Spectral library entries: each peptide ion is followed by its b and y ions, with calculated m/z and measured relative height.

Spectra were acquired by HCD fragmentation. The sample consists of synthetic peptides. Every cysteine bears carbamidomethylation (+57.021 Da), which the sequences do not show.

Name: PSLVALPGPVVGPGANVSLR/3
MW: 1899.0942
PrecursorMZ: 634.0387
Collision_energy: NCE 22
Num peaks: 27
175.119 25 y1
288.203 32 y2
298.176 46 b3
375.235 73 y3
397.245 94 b4
407.233 940 y8²⁺
435.743 807 y9²⁺
468.282 230 b5
474.303 39 y4
485.277 327 y10²⁺
581.366 967 b6
583.338 99 y12²⁺
588.346 86 y5
659.383 49 y6
660.375 790 y14²⁺
678.419 39 b7
716.405 68 y7
716.917 69 y15²⁺
735.440 285 b8
813.458 999 y8
870.479 923 y9
931.561 513 b10
969.548 269 y10
1030.630 209 b11
1068.616 26 y11
1087.651 213 b12
1222.690 19 y13

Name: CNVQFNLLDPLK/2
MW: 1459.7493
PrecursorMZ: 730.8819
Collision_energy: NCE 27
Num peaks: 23
147.113 99 y1
260.197 32 y2
275.081 999 b2
357.250 794 y3
374.149 770 b3
472.277 410 y4
502.208 199 b4
544.311 18 y9²⁺
585.361 183 y5
593.845 32 y10²⁺
649.276 75 b5
650.867 7 y11²⁺
698.445 145 y6
763.319 34 b6
812.488 416 y7
876.403 62 b7
959.556 826 y8
989.487 33 b8
1087.615 769 y9
1104.514 59 b9
1186.683 472 y10
1300.726 43 y11
1314.651 9 b11

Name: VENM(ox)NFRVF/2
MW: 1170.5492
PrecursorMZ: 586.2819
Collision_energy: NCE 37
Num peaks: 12
166.086 872 y1
229.118 652 b2
265.155 125 y2
343.161 146 b3
421.256 535 y3
472.226 70 y7²⁺
568.324 628 y4
682.367 999 y5
829.403 281 y6
907.409 106 b7
943.445 583 y7
1072.488 200 y8

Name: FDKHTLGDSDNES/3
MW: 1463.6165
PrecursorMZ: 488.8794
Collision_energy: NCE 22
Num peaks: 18
106.050 393 y1
235.092 45 y2
263.103 29 b2
315.156 14 b5²⁺
371.698 47 b6²⁺
400.208 14 b7²⁺
457.722 84 b8²⁺
501.238 115 b9²⁺
528.257 6 b4
558.751 467 b10²⁺
601.768 31 y11²⁺
615.773 999 b11²⁺
629.304 21 b5
680.294 939 b12²⁺
742.388 17 b6
914.437 11 b8
1116.496 10 b10
1230.539 6 b11

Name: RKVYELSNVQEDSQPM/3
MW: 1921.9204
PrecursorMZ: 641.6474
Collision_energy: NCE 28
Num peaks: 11
150.058 93 y1
247.111 999 y2
495.772 34 b8²⁺
545.306 61 b9²⁺
609.336 172 b10²⁺
673.857 96 b11²⁺
731.370 181 b12²⁺
774.886 154 b13²⁺
838.916 375 b14²⁺
990.537 73 b8
1089.605 80 b9

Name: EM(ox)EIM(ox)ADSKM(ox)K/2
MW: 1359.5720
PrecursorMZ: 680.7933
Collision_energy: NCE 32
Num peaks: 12
147.113 374 y1
277.085 735 b2
294.148 570 y2
406.128 504 b3
421.691 222 y7²⁺
478.233 266 y8²⁺
509.275 433 y4
624.302 341 y5
695.339 888 y6
842.375 999 y7
955.459 436 y8
1084.501 483 y9

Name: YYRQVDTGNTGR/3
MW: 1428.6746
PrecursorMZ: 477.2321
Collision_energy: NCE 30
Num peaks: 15
175.119 269 y1
232.140 80 y2
306.150 162 b4²⁺
333.188 389 y3
413.198 260 b6²⁺
447.231 501 y4
483.235 159 b3
504.252 999 y5
552.281 802 y10²⁺
605.300 955 y6
611.294 349 b4
633.813 881 y11²⁺
710.362 176 b5
720.327 601 y7
825.389 431 b6

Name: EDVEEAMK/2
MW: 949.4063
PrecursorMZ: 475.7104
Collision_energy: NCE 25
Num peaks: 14
147.113 241 y1
245.077 148 b2
278.153 193 y2
304.141 11 y5²⁺
344.145 20 b3
349.190 358 y3
353.676 284 y6²⁺
411.189 19 y7²⁺
473.188 5 b4
478.233 571 y4
607.276 999 y5
673.268 4 b6
706.344 350 y6
821.371 94 y7

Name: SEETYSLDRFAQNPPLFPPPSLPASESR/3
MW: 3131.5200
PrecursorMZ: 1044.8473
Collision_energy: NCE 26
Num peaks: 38
175.119 23 y1
217.082 21 b2
262.151 37 y2
346.124 9 b3
447.172 11 b4
472.246 51 y9²⁺
520.772 319 y10²⁺
569.299 999 y11²⁺
642.833 47 y12²⁺
646.315 106 y6
714.326 25 b12²⁺
747.901 132 y14²⁺
759.400 13 y7
771.347 97 b13²⁺
796.428 560 y15²⁺
819.873 119 b14²⁺
846.432 18 y8
853.449 20 y16²⁺
868.400 106 b15²⁺
924.942 106 b16²⁺
943.484 110 y9
998.476 205 b17²⁺
1040.537 377 y10
1047.002 63 b18²⁺
1095.529 20 b19²⁺
1137.590 887 y11
1162.095 16 y21²⁺
1187.571 18 b21²⁺
1284.658 108 y12
1299.585 32 b11
1397.742 113 y13
1427.644 64 b12
1494.795 79 y14
1541.687 229 b13
1591.848 31 y15
1638.740 30 b14
1848.876 15 b16
1995.945 69 b17

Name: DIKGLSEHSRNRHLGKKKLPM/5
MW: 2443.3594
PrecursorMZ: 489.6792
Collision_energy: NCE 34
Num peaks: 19
150.058 117 y1
229.118 47 b2
247.111 999 y2
308.696 15 y5²⁺
360.195 48 y3
414.235 51 b4
488.290 26 y4
493.301 39 y12³⁺
522.312 36 y13³⁺
527.319 57 b5
567.998 62 y14³⁺
611.013 32 y15³⁺
614.351 34 b6
616.385 30 y5
640.023 349 y16³⁺
653.033 26 b17³⁺
677.718 53 y17³⁺
695.731 25 b18³⁺
696.725 205 y18³⁺

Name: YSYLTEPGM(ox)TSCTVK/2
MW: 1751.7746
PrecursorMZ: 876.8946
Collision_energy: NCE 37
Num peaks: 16
147.113 117 y1
246.181 91 y2
251.103 667 b2
347.229 96 y3
414.166 225 b3
498.728 188 y9²⁺
507.260 225 y4
594.292 334 y5
695.339 258 y6
842.375 43 y7
899.396 127 y8
996.449 999 y9
1058.450 27 b9
1125.491 114 y10
1226.539 171 y11
1339.623 33 y12

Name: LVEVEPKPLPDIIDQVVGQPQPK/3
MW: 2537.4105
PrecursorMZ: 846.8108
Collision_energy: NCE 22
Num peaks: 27
213.160 123 b2
244.166 323 y2
342.202 105 b3
441.271 90 b4
469.277 503 y4
570.313 195 b5
597.336 167 y5
604.835 66 y11²⁺
654.357 783 y6
665.884 293 b12²⁺
722.427 108 b13²⁺
753.425 999 y7
779.940 220 b14²⁺
843.969 696 b15²⁺
852.494 253 y8
893.503 874 b16²⁺
943.038 270 b17²⁺
980.552 150 y9
985.060 107 y18²⁺
1035.578 236 b19²⁺
1095.579 232 y10
1099.115 98 y20²⁺
1148.133 164 b21²⁺
1163.636 94 y21²⁺
1217.678 85 b11
1330.762 145 b12
1443.846 80 b13